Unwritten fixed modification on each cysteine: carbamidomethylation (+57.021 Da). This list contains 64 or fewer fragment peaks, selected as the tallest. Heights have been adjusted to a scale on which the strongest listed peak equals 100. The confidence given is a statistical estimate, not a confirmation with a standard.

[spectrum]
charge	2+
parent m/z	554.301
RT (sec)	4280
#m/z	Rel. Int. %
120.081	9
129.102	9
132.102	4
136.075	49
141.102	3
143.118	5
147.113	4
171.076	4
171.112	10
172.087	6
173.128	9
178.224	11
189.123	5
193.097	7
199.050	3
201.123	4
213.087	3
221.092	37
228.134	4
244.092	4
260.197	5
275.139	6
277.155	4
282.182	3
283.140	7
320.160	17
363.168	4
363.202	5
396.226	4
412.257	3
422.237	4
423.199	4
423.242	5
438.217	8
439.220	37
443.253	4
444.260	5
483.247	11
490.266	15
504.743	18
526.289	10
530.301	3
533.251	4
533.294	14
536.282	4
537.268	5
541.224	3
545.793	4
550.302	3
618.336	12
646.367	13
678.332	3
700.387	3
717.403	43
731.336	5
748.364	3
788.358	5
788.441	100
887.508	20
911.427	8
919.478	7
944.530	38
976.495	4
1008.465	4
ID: YGVAARPGFGL
How sure: high
PTMs: none
Formula: C52H78N14O13
Calculated monoisotopic mass: 1106.5873 Da
Explained intensity: 59%
Backbone bonds with an ion: 8 of 10
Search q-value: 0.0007
Measured neutral mass: 1106.587 Da
Explained peaks: 788.441 y8, 136.075 immonium Y, 717.403 y7, 944.530 y10, 221.092 b2, 887.508 y9, 320.160 b3, 490.266 y5, 646.367 y6, 618.336 b6, 171.112 y2-H2O, 120.081 immonium F, 919.478 b9, 193.097 a2, 189.123 y2, 444.260 y9++, 976.495 b10, 545.793 parent-NH3++, 132.102 y1, 228.134 int. GVA

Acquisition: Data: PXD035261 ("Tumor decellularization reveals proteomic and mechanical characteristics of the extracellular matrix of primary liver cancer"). Origin (species): Homo sapiens. Proteolysis: trypsin. Fragmentation was carried out by HCD, with Orbitrap Fusion Lumos as the instrument.